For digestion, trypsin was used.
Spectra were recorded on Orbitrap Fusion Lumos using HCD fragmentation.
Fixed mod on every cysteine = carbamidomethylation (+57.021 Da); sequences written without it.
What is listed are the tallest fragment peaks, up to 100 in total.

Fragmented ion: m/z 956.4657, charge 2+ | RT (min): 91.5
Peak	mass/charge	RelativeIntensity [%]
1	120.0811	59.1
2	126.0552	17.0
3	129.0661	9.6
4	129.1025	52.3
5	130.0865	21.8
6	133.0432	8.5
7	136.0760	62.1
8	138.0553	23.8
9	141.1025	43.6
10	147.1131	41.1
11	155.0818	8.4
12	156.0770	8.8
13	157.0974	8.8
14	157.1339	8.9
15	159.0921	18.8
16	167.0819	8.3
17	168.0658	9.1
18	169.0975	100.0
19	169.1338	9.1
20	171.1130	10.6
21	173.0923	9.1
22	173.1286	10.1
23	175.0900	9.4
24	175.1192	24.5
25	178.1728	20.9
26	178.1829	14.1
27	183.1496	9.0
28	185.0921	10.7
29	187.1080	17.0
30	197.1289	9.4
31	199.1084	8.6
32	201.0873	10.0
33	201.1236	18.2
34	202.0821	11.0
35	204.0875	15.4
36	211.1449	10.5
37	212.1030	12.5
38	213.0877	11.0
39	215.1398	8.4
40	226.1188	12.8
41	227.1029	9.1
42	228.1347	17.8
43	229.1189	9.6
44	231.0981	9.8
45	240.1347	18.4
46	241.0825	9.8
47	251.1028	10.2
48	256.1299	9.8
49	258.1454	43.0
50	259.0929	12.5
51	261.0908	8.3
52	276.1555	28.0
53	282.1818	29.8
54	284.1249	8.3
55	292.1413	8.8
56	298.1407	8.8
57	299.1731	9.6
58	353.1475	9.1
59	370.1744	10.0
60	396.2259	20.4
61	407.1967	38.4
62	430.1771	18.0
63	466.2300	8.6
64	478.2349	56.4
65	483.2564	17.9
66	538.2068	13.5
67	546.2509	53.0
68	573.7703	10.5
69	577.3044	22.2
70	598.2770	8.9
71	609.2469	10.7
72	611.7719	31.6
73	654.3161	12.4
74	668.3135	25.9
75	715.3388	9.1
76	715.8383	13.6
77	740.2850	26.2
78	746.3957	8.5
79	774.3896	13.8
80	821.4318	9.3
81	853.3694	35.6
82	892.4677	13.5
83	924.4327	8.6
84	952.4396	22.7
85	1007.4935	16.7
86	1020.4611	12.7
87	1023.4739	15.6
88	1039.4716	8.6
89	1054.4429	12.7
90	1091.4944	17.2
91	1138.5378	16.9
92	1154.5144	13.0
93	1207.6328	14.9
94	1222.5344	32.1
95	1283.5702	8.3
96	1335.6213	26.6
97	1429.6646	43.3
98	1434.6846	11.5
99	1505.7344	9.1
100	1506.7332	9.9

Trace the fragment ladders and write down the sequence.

Precursor (2+) at m/z 956.4657: neutral mass 1910.917 Da.

y series | from C-terminus | start H2O + H+ (19.018):
y1 147.1131: +128.0953 = K
y2 276.1555: +129.0424 = E
y3 407.1967: +131.0412 = M
y4 478.2349: +71.0382 = A
y5 577.3044: +99.0695 = V
y7 821.4318: +244.1274 = a mass that would fit F + P, or L/I + M
y8 892.4677: +71.0359 = A
y9 1007.4935: +115.0258 = D
y10 1138.5378: +131.0443 = M
y(n) 1429.6646: +291.1268 = a mass that would fit Q + Y
Step from the last y ion to MH+: 482.26 = a gap (residues unknown)

Here is the b series, read from the N-terminus and starting from a proton (1.007):
b2 169.0975: +168.0902 = a mass that would fit A + P
b3 282.1818: +113.0843 = L/I
b4 396.2259: +114.0441 = N
b5 483.2564: +87.0305 = S
b(n) 774.3896: +291.1332 = a mass that would fit Q + Y
b(n) 1020.4611: +246.0715 = a mass that would fit D + M
b(n) 1091.4944: +71.0333 = A
b(n) 1222.5344: +131.0400 = M
b(n) 1335.6213: +113.0869 = L/I
b(n) 1434.6846: +99.0633 = V
b(n) 1505.7344: +71.0498 = A
How far from the last b ion to MH+ minus water? 388.18 = a gap (residues unknown)

Result: (168.0902 Da)LNS(291.1332 Da)MDAMLVAMEK, incomplete where a mass is shown. Each L may be isoleucine.

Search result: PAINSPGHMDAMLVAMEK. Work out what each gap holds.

PA accounts for the 168.0902 gap (calc. 168.090).
PGH accounts for the 291.1332 gap (calc. 291.133).
Total: 1910.905 Da calculated, 1910.917 Da from the precursor.

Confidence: 99%
Peaks accounted for: 169.0975 b2, 478.2349 y4, 546.2509 b11²⁺, 129.1025 y1-H2O, 141.1025 a2, 1429.6646 y13, 258.1454 y2-H2O, 147.1131 y1, 407.1967 y3, 1222.5344 b12, 611.7719 b12²⁺, 282.1818 b3, 276.1555 y2, 1335.6213 b13, 668.3135 b13²⁺, 577.3044 y5, 130.0865 y1-NH3, 396.2259 b4, 483.2564 b5, 228.1347 internal IN, 1091.4944 b11, 1138.5378 y10, 1007.4935 y9, 774.3896 b8, 715.8383 y13²⁺ M+1, 538.2068 internal PGHMD, 892.4677 y8, 1020.4611 b10, 1434.6846 b14, 202.0821 internal NS, 609.2469 internal PGHMDA, 185.0921 internal SP, 171.1130 internal VA, 1506.7332 b15 M+1, 299.1731 internal AIN, 821.4318 y7, 715.3388 y13²⁺, 1505.7344 b15, 292.1413 internal PGH, 157.0974 internal SP-CO, 466.2300 b5-NH3, 746.3957 a8, 155.0818 internal PG, 261.0908 internal ME, 167.0819 internal SP-H2O